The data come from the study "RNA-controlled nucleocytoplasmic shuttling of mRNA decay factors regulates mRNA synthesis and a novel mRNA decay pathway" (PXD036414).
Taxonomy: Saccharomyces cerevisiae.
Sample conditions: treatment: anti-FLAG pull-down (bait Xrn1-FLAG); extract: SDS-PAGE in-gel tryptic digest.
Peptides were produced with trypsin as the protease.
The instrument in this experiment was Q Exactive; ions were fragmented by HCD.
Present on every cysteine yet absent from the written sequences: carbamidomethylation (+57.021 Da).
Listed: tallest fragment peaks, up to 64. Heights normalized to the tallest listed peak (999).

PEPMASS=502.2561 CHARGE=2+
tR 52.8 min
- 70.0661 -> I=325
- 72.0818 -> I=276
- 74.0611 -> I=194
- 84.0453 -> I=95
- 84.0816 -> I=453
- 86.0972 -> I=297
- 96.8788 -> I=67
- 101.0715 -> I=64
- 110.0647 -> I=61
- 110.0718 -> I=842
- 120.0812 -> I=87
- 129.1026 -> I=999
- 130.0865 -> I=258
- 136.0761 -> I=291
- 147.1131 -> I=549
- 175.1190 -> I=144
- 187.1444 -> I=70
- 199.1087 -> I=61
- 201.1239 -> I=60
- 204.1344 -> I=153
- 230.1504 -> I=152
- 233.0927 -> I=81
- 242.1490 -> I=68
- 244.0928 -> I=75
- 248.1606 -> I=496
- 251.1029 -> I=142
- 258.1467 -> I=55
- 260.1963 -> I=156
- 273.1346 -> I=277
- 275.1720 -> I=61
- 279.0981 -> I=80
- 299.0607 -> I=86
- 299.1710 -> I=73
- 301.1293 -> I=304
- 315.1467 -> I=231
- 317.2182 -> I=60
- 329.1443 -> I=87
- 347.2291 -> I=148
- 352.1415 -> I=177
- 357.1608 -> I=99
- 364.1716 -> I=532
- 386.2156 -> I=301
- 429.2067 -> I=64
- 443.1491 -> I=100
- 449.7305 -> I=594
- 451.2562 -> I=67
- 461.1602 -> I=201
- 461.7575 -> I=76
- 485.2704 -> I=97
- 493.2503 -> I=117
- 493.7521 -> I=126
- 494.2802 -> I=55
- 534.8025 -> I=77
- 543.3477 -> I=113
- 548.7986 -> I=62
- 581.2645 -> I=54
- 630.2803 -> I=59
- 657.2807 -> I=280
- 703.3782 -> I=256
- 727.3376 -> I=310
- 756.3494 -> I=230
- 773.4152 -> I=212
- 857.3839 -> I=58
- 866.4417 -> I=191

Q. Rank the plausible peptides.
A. {"HYCPVVTK": 0.99}

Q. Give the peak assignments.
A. Imm-P 70.0661 | Imm-V 72.0818 | Imm-T 74.0611 | Imm-K-NH3 84.0816 | Imm-H 110.0718 | y1-H2O+ 129.1026 | y1-NH3+ 130.0865 | Imm-Y 136.0761 | y1+ 147.1131 | int VT 201.1239 | y2-H2O+ 230.1504 | y2+ 248.1606 | a2+ 273.1346 | b2+ 301.1293 | b5++ 329.1443 | y3+ 347.2291 | int CPV 357.1608 | b7++ 429.2067 | b3-H2O+ 443.1491 | b3+ 461.1602 | parent-H2O++ 493.2503 | parent-H2O++ M+1 493.7521 | y5+ 543.3477 | b5+ 657.2807 | y6+ 703.3782 | b6+ 756.3494 | y7+ 866.4417

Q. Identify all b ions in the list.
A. b2, b3, b5, b6 and b7.

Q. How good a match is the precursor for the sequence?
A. By calculation the m/z is 502.2551, which means an error of +2.0 ppm.